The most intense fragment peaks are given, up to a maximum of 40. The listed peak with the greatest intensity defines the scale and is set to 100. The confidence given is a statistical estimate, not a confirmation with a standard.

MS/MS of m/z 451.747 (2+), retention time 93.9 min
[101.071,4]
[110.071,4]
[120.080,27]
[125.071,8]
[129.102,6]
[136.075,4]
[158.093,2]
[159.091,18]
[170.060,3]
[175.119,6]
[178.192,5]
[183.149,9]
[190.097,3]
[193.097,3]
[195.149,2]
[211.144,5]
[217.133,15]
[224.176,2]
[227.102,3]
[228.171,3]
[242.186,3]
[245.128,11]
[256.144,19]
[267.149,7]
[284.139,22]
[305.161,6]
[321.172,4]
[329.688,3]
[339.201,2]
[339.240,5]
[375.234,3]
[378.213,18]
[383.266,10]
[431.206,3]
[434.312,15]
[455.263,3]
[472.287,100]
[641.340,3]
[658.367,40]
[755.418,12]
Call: FPWPSLR 99%
Modifications: none | Monoisotopic mass: 901.4810 Da | Bond coverage: 5 of 6 | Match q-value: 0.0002 | Source protein: E3 ubiquitin-protein ligase AMFR (AMFR, Q9UKV5) | Location: 9-15 | Species: Homo sapiens
Annotated peaks: {"120.080": "immonium F", "158.093": "y1-NH3", "159.091": "immonium W", "175.119": "y1", "217.133": "a2", "245.128": "b2", "256.144": "int(PW-CO)", "284.139": "int(PW)", "321.172": "y5-NH3++", "329.688": "y5++", "375.234": "y3", "378.213": "y6++", "431.206": "b3", "455.263": "y4-NH3", "472.287": "y4", "641.340": "y5-NH3", "658.367": "y5", "755.418": "y6"}

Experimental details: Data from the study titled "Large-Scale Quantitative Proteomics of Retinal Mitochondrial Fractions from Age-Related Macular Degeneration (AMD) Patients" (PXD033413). The sample originates from Homo sapiens. Experimental condition: material: retinal pigment epithelium, organelle-enriched fraction; clinical group: early AMD (Minnesota Grading System stage 2). The peptides come from proteins digested with trypsin. Run on Orbitrap Fusion Lumos.